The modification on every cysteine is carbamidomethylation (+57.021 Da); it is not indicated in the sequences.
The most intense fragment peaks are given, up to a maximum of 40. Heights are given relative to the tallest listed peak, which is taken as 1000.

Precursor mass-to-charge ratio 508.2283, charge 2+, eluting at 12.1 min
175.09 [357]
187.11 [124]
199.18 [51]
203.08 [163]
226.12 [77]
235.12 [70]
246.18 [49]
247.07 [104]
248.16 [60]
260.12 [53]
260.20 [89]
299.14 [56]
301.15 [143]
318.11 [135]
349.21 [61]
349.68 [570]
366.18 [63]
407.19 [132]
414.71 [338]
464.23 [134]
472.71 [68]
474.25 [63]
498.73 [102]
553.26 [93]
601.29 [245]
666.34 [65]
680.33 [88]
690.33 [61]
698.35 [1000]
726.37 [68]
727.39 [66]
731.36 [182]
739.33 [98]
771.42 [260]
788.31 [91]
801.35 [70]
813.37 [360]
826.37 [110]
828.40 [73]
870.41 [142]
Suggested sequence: AMDPHDTTK, 0.99
Theoretical neutral mass: 1014.4440 Da
Mass error: -2.0 ppm
Matched intensity: 60%
Bonds covered: 7 of 8
Protein: NADH-cytochrome b5 reductase 1 (CBR1, P38626)
Location: 169-177
Measured neutral mass: 1014.442 Da
Cleavage: one end was not made by the enzyme
Stretches of unproven order: T8-K9
Assigned peaks:
698.35  y6
349.68  y6++
813.37  y7
175.09  a2
601.29  y5
203.08  b2
301.15  y5++
318.11  b3
464.23  y4
407.19  y7++
247.07  internal MD
680.33  y6-H2O
235.12  internal PH
472.71  y8++
349.21  y3
248.16  y2

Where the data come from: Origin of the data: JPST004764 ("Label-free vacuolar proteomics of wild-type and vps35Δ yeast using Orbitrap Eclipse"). The sample was prepared from Saccharomyces cerevisiae. Experimental condition: strain: BY4741; material: isolated vacuoles; genotype: vps35 deletion; time: stationary phase. enzyme=trypsin. How were the spectra acquired? On Orbitrap Eclipse, using HCD.